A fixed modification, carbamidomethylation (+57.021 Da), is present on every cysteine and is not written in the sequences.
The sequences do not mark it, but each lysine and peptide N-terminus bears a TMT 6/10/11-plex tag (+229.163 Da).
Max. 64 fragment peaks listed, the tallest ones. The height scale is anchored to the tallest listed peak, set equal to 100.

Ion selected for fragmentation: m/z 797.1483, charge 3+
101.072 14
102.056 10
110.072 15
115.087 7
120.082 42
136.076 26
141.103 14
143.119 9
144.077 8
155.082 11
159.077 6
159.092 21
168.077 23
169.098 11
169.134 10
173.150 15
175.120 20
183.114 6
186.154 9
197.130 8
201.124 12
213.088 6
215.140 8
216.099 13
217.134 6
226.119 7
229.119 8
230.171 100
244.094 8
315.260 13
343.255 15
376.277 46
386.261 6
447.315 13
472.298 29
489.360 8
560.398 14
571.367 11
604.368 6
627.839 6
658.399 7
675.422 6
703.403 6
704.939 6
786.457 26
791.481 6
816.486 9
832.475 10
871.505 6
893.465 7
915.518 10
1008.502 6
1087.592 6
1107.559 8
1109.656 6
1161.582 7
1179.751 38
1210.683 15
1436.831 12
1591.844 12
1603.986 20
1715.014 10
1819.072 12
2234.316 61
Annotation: y1+ +K at 376.277, y2+ +A at 447.315, y3+ +I at 560.398, y4+ +D at 675.422, y6+ +FK at 1179.751, y10+ at 1603.986, y12+ +SQ at 1819.072, b1+ +L at 343.255, b2+ +E at 472.298, b3+ +V at 571.367, b4+ +S at 658.399, b5+ +Q at 786.457, b9+ at 1210.683, b11+ +FK at 1715.014, b12++ +D at 915.518, a1+ at 315.260, precursor-NH3+++ at 791.481, immonium Q at 101.072, immonium E at 102.056, immonium F at 120.082, whole tag at 230.171
First choice: LEVSQPVLDFKDIAK - 0.99
PTMs: only the fixed ones
Molecular formula: C102[13C]12H188N21[15N]3O30
Monoisotopic mass: 2388.4237 Da
Explained intensity: 49%
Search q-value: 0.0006
Organism: Cupriavidus necator
Precursor neutral mass: 2388.423 Da

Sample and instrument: The sample under study is from Cupriavidus necator H16. Sample details: strain: H16; material: cells. Cleavage enzyme: trypsin. Mass spectrometer: Q Exactive. Fragment m/z values are singly charged equivalents where a charge could be assigned, and as recorded otherwise.